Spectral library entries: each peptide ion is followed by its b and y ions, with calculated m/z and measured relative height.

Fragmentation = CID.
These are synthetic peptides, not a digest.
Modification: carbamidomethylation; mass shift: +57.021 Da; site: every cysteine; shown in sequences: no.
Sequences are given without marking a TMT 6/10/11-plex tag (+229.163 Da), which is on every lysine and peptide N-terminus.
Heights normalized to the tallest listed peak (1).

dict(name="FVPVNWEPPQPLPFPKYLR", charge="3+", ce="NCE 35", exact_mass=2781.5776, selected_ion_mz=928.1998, masses=[377.239,453.292,476.307,575.353,672.428,680.421,744.450,786.471,792.977,841.503,905.577,972.550,999.064,1056.086,1101.593,1149.698,1154.146,1203.680,1262.782,1304.740,1359.835,1423.757,1487.894,1584.946,1633.894,1681.999], heights=[0.060,0.020,0.140,0.060,0.050,0.100,0.030,0.110,0.070,1.000,0.050,0.070,0.030,0.020,0.630,0.150,0.240,0.050,0.010,0.030,0.170,0.030,0.010,0.060,0.010,0.090], annotation=["b1","y5++","b2","y7++","b4","y9++","y10++","b5","y11++","y12++","y5","b6","y14++","y15++","b7","y7","y17++","y18++","y8","b18++","y9","b10","y10","y11","b12","y12"])

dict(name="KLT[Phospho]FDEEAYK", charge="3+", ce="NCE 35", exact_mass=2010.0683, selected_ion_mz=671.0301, masses=[270.173,294.218,350.760,370.213,376.276,434.734,441.267,492.248,514.801,539.339,565.782,572.314,587.428,610.376,636.836,656.289,700.512,701.357,712.831,736.876,739.419,818.407,868.461,881.526,983.488,1130.557], heights=[0.010,0.090,0.070,0.010,0.340,0.010,0.100,0.030,0.080,0.270,0.030,1.000,0.220,0.390,0.450,0.170,0.040,0.320,0.010,0.250,0.250,0.200,0.610,0.030,0.150,0.240], annotation=["y2++","b1++","b2++","y4++","y1","y5++","b3++","y6++","b4++","y2","y7++","b5++","b1","y3","b6++","y8++","b2","b7++","y9++","b8++","y4","b9++","y5","b3","y6","y7"])

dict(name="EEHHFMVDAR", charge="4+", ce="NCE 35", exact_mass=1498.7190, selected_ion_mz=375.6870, masses=[175.119,181.095,230.629,246.156,303.819,338.164,347.499,359.213,361.183,381.178,381.690,418.864,442.543,455.224,460.251,488.255,506.743,520.745,570.279,571.264,591.292,625.314], heights=[0.030,0.020,0.060,0.310,0.050,0.150,0.070,0.060,0.500,0.080,0.250,0.360,0.030,1.000,0.260,0.010,0.070,0.540,0.080,0.010,0.010,0.030], annotation=["y1","y3++","y4++","y2","b5+++","y8+++","b6+++","b1","y3","y9+++","b4++","b8+++","b9+++","b5++","y4","b2","y8++","b6++","b7++","y9++","y5","b3"])

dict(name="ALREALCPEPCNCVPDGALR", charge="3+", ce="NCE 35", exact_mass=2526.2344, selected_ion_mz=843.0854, masses=[359.240,385.740,416.262,442.282,522.297,531.289,570.393,570.823,581.261,628.341,629.787,635.345,683.871,727.410,742.835,763.886,770.472,822.850,883.556,887.440,900.923,950.457,1001.483,1043.587,1056.497,1057.482,1085.008,1114.024,1120.527,1140.640,1177.069,1258.567,1269.682,1387.609,1484.662,1526.766], heights=[0.042,0.021,0.438,0.042,0.021,0.062,0.104,0.021,0.042,0.312,0.271,0.708,0.042,0.104,0.167,0.125,0.083,0.938,0.146,0.062,0.125,0.292,0.083,0.062,1.000,0.354,0.083,0.083,0.062,0.146,0.188,0.292,0.167,0.021,0.021,0.021], annotation=["y3","b5++","y4","b6++","b7++","y5","b3","b8++","y10++","y6","y11++","b9++","b10++","y7","y13++","b11++","b5","y14++","b6","y8","b13++","b14++","y9","b7","b16++","y18++","b17++","y19++","b18++","b8","b19++","y11","b9","y12","y13","b11"])

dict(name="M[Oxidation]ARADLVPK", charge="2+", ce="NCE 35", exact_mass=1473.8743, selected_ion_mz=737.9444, masses=[376.276,377.206,395.708,452.250,473.328,514.327,549.845,572.397,604.344,675.381,685.481,790.408,800.508,871.545,903.492,1002.560,1027.646,1098.683,1099.613], heights=[0.050,0.030,0.010,0.030,1.000,0.010,0.080,0.050,0.050,0.060,0.570,0.450,0.020,0.040,0.040,0.520,0.030,0.040,0.030], annotation=["y1","b1","b5++","b6++","y2","y7++","y8++","y3","b3","b4","y4","b5","y5","y6","b6","b7","y7","y8","b8"])